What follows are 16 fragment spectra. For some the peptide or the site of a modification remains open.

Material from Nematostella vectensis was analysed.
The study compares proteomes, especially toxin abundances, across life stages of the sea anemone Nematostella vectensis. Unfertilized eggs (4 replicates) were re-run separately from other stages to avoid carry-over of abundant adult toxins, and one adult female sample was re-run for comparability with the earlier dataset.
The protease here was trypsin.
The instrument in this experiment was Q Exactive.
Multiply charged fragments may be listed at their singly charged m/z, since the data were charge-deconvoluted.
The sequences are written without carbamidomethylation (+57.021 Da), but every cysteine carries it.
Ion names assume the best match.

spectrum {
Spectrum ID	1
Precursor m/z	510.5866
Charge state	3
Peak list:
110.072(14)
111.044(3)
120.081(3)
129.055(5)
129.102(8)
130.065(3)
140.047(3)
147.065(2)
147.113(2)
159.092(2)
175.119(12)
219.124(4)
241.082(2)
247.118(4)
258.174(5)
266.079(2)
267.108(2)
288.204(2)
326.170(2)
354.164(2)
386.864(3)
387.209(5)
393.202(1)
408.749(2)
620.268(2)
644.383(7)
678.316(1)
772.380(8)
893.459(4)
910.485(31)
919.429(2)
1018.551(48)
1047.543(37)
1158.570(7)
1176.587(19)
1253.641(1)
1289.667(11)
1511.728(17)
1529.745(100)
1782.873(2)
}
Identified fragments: 110.072: immonium H; 175.119: y1; 241.082: b2; 258.174: y4²⁺; 326.170: a3; 354.164: b3; 620.268: b5; 644.383: y5; 678.316: b11²⁺; 893.459: y7-NH3; 910.485: y7; 1047.543: y8; 1158.570: y9-H2O; 1176.587: y9; 1289.667: y10; 1529.745: parent
Matches:
  [-17.0265]-QEIEHHEEAIRR (99%)

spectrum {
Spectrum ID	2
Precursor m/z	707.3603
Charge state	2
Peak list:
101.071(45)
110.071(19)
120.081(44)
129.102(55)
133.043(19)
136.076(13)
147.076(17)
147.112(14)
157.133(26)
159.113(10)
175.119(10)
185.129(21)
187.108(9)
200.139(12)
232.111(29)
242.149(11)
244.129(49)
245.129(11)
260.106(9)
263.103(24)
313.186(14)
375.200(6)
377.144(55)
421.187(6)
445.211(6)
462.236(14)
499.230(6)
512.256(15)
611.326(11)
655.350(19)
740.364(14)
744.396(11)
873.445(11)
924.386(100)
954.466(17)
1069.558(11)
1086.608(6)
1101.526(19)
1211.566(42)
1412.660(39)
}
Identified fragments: 101.071: immonium Q; 110.071: immonium H; 120.081: immonium F; 129.102: y1-H2O; 147.112: y1; 157.133: a2; 185.129: b2; 244.129: y2-NH3; 313.186: b3; 375.200: y3; 512.256: y4; 611.326: y5; 740.364: y6; 954.466: y8; 1101.526: y9; 1211.566: y10-H2O
Matches:
  ALQFDVEVHNNK (99%)

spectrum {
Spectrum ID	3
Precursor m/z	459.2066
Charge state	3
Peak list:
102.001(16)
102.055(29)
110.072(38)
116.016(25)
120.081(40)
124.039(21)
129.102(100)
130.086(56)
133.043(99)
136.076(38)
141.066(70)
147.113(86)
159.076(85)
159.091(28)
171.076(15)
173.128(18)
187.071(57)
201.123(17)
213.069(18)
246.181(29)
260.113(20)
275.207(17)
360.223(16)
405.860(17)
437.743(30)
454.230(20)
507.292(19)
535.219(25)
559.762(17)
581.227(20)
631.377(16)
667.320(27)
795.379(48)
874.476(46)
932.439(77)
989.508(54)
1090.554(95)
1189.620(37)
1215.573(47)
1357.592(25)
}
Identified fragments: 110.072: immonium H; 120.081: immonium F; 129.102: y1-H2O; 130.086: y1-NH3; 133.043: a1; 147.113: y1; 159.091: immonium W; 246.181: y2; 360.223: y3; 405.860: y10³⁺; 507.292: y4; 559.762: y9²⁺; 581.227: b4; 667.320: y5; 795.379: y7; 932.439: y8; 1215.573: y10
Matches:
  CPWHGACFNVK (99%)

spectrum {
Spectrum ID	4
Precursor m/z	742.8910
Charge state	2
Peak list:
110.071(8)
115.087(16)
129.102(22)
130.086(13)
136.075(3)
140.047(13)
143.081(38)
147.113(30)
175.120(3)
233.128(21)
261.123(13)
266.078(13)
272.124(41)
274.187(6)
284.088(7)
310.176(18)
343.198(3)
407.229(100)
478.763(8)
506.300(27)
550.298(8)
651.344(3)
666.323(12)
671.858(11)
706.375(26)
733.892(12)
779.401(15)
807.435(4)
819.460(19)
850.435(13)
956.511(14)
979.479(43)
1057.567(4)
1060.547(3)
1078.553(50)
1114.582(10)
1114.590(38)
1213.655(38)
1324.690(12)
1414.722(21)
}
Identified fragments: 110.071: immonium H; 115.087: a2; 129.102: y1-H2O; 130.086: y1-NH3; 136.075: immonium Y; 143.081: b2; 147.113: y1; 233.128: int. PY-CO; 261.123: int. PY; 272.124: b3; 310.176: y2; 407.229: y3; 478.763: y8²⁺; 506.300: y4; 666.323: b7; 671.858: y12²⁺; 706.375: y6; 733.892: parent-H2O²⁺; 779.401: b8; 819.460: y7; 850.435: b9; 956.511: y8; 979.479: b10; 1057.567: y9; 1060.547: b11-H2O; 1078.553: b11; 1114.590: y10; 1213.655: y11; 1324.690: y12-H2O
Matches:
  AAEVGTHLAEVPYK (99%)

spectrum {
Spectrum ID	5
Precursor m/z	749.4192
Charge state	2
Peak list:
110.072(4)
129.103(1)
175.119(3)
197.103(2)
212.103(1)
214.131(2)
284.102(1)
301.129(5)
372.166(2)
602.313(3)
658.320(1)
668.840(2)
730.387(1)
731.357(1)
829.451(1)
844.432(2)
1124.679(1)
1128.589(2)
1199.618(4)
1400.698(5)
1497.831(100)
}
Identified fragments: 175.119: y1; 197.103: b2-NH3; 214.131: b2; 1124.679: y11; 1497.831: parent
Matches:
  GRCPVLIATNVAAR (60%)

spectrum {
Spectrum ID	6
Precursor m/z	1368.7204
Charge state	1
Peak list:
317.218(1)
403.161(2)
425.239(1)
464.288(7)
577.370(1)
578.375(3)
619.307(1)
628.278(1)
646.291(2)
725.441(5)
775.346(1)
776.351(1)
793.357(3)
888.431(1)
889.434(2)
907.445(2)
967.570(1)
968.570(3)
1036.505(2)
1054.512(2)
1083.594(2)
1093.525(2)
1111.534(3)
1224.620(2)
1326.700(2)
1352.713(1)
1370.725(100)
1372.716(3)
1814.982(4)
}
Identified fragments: 317.218: y3; 403.161: b3; 464.288: y4; 577.370: y5
Matches:
  TWDLEFLFGIK (90%)

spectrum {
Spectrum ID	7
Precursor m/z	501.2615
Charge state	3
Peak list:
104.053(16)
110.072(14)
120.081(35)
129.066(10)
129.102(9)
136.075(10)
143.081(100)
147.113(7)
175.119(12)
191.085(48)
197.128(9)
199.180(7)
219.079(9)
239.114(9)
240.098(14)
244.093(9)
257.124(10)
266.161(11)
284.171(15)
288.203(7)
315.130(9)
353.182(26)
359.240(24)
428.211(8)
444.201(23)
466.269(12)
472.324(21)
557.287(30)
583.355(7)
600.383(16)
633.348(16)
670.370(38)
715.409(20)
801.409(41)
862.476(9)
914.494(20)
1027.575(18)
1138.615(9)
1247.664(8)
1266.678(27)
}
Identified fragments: 104.053: immonium M; 110.072: immonium H; 129.102: y1-H2O; 147.113: y1; 191.085: a2; 219.079: b2; 257.124: int. QQ; 266.161: y2-H2O; 284.171: y2; 444.201: y3; 557.287: y4; 670.370: y5; 801.409: y6; 914.494: y7; 1027.575: y8; 1138.615: y9-NH3; 1266.678: y10-NH3
Matches:
  SMQQLLMLLCHK (99%)

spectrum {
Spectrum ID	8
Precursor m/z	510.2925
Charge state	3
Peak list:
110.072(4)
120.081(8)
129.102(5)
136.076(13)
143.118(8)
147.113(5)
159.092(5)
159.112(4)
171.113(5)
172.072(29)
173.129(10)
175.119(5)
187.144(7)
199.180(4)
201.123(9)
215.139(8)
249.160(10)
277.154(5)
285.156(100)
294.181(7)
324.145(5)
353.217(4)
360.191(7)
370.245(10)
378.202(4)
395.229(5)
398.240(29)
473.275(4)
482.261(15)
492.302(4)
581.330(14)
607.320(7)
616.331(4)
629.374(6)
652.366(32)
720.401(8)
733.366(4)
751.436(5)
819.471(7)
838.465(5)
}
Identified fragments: 120.081: immonium F; 129.102: y1-H2O; 136.076: immonium Y; 147.113: y1; 249.160: a2; 277.154: b2; 294.181: y2; 360.191: b3-H2O; 378.202: b3; 395.229: y3; 473.275: b4-H2O; 482.261: y4; 581.330: y5; 652.366: y6; 751.436: y7; 838.465: y8
Matches:
  LYTLVTSVAVSTFK (99%)

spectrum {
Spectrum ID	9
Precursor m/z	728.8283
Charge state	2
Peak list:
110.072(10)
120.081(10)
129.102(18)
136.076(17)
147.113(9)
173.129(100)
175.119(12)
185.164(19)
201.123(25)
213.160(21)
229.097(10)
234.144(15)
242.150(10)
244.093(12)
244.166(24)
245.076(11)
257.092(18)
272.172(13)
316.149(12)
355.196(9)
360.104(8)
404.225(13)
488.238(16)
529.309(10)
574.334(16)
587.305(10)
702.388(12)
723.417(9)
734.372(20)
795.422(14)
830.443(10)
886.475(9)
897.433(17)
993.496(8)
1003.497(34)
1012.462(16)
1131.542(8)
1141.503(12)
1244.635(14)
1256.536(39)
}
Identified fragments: 120.081: immonium F; 129.102: y1-H2O; 136.076: immonium Y; 147.113: y1; 173.129: a2; 201.123: b2; 244.166: y2; 245.076: int. DE; 316.149: b3; 355.196: y3-H2O; 360.104: int. DED; 488.238: y4; 587.305: y5; 734.372: y6; 897.433: y7; 1012.462: y8; 1141.503: y9; 1256.536: y10
Matches:
  SLDEDYFVDEPK (99%)

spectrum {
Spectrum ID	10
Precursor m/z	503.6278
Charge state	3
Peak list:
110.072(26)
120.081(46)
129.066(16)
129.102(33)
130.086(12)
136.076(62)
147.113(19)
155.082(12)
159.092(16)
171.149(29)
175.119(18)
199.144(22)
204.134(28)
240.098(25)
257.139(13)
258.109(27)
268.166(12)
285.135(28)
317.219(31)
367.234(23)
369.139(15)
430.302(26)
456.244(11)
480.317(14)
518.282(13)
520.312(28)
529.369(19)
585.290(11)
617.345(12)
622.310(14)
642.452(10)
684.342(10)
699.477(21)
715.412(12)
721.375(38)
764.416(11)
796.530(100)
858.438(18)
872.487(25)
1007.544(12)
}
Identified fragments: 129.102: y1-H2O; 130.086: y1-NH3; 147.113: y1; 171.149: a2; 199.144: b2; 204.134: y2; 268.166: int. PGL; 317.219: y3; 367.234: int. PGLV; 430.302: y4; 456.244: b4; 480.317: int. PGLVI; 529.369: y5; 585.290: b5; 642.452: y6; 699.477: y7; 796.530: y8
Matches:
  VVEQEQPGLVILGK (99%)

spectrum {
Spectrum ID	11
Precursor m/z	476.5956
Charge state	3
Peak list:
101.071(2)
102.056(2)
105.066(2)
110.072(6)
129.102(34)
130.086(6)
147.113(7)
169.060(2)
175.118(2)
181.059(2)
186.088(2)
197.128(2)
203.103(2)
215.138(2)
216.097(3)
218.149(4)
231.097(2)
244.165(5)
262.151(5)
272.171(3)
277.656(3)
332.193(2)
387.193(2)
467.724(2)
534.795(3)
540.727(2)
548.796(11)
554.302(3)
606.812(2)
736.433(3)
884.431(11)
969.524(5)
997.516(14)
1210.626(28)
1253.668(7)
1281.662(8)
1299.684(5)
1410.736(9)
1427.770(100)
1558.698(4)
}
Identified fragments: 101.071: immonium Q; 102.056: immonium E; 129.102: y1-H2O; 130.086: y1-NH3; 147.113: y1; 218.149: y2; 332.193: y3; 548.796: b9²⁺; 884.431: b7; 969.524: a8; 997.516: b8; 1210.626: b10; 1253.668: y11-H2O; 1281.662: b11; 1427.770: parent
Matches:
  RREEGQQLVNAK (90%)

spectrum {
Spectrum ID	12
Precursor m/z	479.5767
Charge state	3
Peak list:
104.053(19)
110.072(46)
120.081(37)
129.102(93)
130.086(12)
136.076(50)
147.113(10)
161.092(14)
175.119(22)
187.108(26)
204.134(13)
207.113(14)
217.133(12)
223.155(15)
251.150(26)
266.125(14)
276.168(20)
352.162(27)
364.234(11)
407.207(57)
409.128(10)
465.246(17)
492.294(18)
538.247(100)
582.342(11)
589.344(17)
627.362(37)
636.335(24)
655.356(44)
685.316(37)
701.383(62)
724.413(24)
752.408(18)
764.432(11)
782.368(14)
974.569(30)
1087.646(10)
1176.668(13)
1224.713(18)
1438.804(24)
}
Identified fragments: 104.053: immonium M; 110.072: immonium H; 120.081: immonium F; 136.076: immonium Y; 175.119: y1; 223.155: int. LH-CO; 251.150: int. LH; 266.125: int. HQ; 276.168: y2; 364.234: b3; 407.207: y3; 492.294: b4; 538.247: y4; 627.362: a5; 655.356: b5; 685.316: y5; 724.413: a6; 752.408: b6; 782.368: y6
Matches:
  LLHQYPFMMTR (99%)

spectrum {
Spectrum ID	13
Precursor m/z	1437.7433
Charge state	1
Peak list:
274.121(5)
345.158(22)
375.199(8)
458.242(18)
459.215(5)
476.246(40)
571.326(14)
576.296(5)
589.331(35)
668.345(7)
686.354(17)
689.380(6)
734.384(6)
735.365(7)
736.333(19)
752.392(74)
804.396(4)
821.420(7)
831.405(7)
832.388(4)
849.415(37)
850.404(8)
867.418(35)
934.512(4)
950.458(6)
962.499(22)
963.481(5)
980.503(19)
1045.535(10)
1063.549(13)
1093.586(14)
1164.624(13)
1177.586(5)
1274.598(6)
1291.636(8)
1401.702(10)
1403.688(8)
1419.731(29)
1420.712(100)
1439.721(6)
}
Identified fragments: 274.121: b2; 345.158: b3; 375.199: y3; 458.242: b4; 476.246: y4; 571.326: b5; 589.331: y5; 668.345: b6-H2O; 686.354: b6; 734.384: y6-H2O; 735.365: y6-NH3; 752.392: y6; 821.420: a7; 831.405: b7-H2O; 849.415: b7; 867.418: y7; 962.499: b8; 963.481: y8-NH3; 980.503: y8; 1045.535: b9-H2O; 1063.549: b9; 1093.586: y9; 1164.624: y10; 1177.586: b10; 1274.598: b11-NH3; 1291.636: b11; 1419.731: parent-H2O; 1420.712: parent-NH3
Matches:
  CLALLDYLTNNK (99%)

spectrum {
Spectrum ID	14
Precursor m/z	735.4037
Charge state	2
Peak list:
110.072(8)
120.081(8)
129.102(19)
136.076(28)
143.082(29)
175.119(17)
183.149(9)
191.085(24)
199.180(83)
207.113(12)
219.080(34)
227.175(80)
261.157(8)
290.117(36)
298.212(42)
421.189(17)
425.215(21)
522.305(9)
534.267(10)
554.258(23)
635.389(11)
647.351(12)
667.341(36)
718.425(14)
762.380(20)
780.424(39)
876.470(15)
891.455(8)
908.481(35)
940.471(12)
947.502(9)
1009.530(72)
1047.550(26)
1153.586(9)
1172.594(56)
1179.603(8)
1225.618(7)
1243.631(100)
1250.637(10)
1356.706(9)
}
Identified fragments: 136.076: immonium Y; 175.119: y1; 199.180: a2; 227.175: b2; 298.212: b3; 425.215: y3; 554.258: y4; 667.341: y5; 780.424: y6; 891.455: y7-NH3; 908.481: y7; 1009.530: y8; 1172.594: y9; 1225.618: y10-H2O; 1243.631: y10; 1356.706: y11
Matches:
  ILAYTQLLESYR (99%)

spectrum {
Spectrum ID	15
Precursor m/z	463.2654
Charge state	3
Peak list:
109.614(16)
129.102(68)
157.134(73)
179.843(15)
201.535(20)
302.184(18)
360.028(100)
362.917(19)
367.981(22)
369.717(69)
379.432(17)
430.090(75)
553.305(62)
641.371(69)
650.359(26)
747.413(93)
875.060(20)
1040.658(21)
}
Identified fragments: 369.717: b6²⁺; 553.305: y5; 641.371: b5; 650.359: y6; 747.413: y7
Matches:
  RVEQKPPPPPSR (90%)

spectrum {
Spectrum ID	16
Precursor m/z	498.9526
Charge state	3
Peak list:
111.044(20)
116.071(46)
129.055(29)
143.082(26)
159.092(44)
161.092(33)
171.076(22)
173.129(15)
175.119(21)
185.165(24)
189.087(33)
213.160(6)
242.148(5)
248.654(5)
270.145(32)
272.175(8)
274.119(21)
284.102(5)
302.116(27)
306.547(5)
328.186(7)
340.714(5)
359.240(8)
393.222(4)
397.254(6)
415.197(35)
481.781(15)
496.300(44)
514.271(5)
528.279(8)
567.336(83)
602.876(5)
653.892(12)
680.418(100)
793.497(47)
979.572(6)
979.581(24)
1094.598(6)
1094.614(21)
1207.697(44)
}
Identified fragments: 159.092: immonium W; 161.092: a2; 171.076: b2-H2O; 175.119: y1; 185.165: int. VL-CO; 189.087: b2; 213.160: int. VL; 248.654: y4²⁺; 270.145: b3-H2O; 274.119: int. DW-CO; 302.116: int. DW; 328.186: int. VLD; 340.714: y6²⁺; 359.240: y3; 393.222: int. LAHA; 397.254: y7²⁺; 415.197: int. LDW; 481.781: y8-NH3²⁺; 496.300: y4; 528.279: int. LDWL; 567.336: y5; 653.892: y11²⁺; 680.418: y6; 793.497: y7; 979.581: y8; 1094.614: y9; 1207.697: y10
Matches:
  STVLDWLLAHAIR (99%)